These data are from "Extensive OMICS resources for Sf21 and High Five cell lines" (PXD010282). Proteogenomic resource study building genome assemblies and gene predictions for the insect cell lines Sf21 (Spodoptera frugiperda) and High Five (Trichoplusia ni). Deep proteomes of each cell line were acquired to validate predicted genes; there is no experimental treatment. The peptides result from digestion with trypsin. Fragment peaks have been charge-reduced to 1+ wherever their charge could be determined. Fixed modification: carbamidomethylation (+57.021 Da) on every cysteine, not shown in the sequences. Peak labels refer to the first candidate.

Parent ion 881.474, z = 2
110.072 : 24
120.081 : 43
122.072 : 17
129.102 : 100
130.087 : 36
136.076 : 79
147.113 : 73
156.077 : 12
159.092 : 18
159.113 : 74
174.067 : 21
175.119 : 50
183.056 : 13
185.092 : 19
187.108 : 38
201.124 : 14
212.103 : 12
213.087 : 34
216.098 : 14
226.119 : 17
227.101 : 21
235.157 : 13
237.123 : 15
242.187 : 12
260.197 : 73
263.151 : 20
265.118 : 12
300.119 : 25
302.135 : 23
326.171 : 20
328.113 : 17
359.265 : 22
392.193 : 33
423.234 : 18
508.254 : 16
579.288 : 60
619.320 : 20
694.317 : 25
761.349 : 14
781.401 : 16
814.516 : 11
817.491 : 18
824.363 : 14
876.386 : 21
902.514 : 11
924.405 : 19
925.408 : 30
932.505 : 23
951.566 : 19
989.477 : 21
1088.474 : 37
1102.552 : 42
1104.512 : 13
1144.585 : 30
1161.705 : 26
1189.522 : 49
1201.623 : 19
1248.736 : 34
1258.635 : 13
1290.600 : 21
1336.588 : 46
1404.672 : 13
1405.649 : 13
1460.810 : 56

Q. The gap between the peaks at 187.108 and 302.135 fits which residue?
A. The peaks are 115.027 apart, matching aspartate (D) with residue mass 115.027.

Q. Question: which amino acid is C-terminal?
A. Lysine, i.e. K.

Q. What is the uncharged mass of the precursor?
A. 1760.933 Da. Working: subtract the proton mass 1.00728 from the m/z, then multiply by 2.

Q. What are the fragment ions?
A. 110.072 (immonium H), 129.102 (y1-H2O), 130.087 (y1-NH3), 147.113 (y1), 159.113 (a2), 187.108 (b2), 242.187 (y2-H2O), 260.197 (y2), 300.119 (int(PDS)), 302.135 (b3), 328.113 (int(DPD)), 359.265 (y3), 951.566 (y8), 1161.705 (y10), 1248.736 (y11), 1290.600 (b12), 1460.810 (y13)

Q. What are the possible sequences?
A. SVDPDSPLHNDLLVLK - secure, 99%

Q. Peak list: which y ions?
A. y1, y2, y3, y8, y10, y11 and y13.

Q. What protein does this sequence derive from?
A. SFRICE_002237 (LOC118274076, A0A2H1VVV2, Spodoptera frugiperda), residues 245 to 260 (other genes whose proteins hold it: 1).

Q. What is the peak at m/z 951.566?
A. m/z 951.566, ion y8, the last 8 residues (HNDLLVLK), charge 1+.

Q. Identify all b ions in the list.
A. b2, b3 and b12.